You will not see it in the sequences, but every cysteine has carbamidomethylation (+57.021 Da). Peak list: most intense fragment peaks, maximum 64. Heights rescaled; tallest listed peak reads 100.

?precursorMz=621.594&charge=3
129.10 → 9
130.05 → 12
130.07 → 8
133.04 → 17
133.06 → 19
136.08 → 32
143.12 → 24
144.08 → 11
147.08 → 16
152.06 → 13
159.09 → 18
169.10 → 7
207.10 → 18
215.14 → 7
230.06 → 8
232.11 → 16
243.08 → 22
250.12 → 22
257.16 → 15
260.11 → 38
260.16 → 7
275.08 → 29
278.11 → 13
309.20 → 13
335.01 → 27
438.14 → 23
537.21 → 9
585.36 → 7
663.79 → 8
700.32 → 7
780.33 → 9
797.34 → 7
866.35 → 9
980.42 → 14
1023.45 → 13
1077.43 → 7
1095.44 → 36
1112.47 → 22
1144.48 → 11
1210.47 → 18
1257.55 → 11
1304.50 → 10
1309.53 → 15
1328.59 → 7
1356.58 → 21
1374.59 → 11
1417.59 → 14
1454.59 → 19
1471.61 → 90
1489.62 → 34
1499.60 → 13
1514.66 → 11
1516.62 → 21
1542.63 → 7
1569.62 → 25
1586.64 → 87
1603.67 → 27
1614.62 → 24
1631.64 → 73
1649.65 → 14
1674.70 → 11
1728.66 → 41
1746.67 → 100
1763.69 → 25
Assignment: VCNYVDWIQNTIADN, carrying a calcium ion in place of two protons (+37.947 Da) at an undetermined site
Probability: 0.35
Precursor neutral mass: 1861.760 Da
Fragment assignments: 133.04 [imm. C(cam)] | 133.06 [y1] | 136.08 [imm. Y] | 159.09 [imm. W] | 215.14 [TI internal] | 232.11 [a2] | 250.12 [NY-28 internal] | 260.11 [b2] | 275.08 [CN internal] | 278.11 [NY internal] | 438.14 [CNY internal] | 537.21 [b4] | 1095.44 [y9-17] | 1112.47 [y9] | 1210.47 [y10-17] | 1309.53 [y11-17] | 1471.61 [y12-18] | 1489.62 [y12] | 1586.64 [y13-17] | 1603.67 [y13] | 1746.67 [y14-17] | 1763.69 [y14]

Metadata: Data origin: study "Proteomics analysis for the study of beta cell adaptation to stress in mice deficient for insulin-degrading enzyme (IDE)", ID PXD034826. This sample is of Mus musculus origin. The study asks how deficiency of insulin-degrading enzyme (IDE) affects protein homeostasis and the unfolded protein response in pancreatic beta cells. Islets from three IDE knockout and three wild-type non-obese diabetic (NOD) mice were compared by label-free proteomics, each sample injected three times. The sample: strain: NOD; material: pancreatic islets. For digestion, trypsin was used. The instrument used was timsTOF. These are deconvoluted peaks, so an ion of higher charge, the precursor included, can appear at its 1+ m/z.